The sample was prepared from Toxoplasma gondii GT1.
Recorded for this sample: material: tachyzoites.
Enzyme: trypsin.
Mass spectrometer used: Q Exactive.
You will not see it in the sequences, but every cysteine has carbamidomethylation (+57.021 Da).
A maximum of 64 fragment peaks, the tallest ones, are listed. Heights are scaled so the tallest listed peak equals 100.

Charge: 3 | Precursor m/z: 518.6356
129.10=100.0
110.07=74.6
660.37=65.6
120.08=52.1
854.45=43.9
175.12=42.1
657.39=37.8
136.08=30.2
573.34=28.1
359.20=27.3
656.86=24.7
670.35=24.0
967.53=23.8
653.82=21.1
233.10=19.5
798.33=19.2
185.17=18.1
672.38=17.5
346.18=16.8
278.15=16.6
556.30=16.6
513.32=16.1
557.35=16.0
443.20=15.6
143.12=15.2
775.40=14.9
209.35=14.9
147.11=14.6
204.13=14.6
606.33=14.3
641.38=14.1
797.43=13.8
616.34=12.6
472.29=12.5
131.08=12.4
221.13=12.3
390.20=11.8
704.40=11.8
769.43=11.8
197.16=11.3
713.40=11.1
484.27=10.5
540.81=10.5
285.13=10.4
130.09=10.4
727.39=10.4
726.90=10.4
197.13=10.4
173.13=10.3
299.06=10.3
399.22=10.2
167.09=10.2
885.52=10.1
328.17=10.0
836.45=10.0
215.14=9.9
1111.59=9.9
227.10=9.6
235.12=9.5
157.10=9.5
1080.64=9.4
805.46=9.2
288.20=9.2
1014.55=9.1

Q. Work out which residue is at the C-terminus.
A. Arginine, symbol R.

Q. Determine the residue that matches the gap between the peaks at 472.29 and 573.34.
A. The gap amounts to 101.05; the matching residue is threonine (T) at residue mass 101.05.

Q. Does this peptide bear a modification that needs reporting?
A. No, none.

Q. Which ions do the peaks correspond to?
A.
y1 175.12
y3 359.20
y4 472.29
y5 573.34
y6 660.37
y7 797.43
y7++ 399.22
y8 854.45
y9 967.53
y9++ 484.27
y10++ 540.81
y11++ 606.33
y12++ 656.86
y13++ 713.40
y8-H2O 836.45
y13-H2O++ 704.40
int LTM-H2O 328.17
int LTM 346.18
immonium H 110.07

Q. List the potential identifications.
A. KLTMLLGHSTLPSR
Chance of being right: 99%
Other possibilities: none in contention

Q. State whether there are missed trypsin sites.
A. Count: 1. Location: after K1.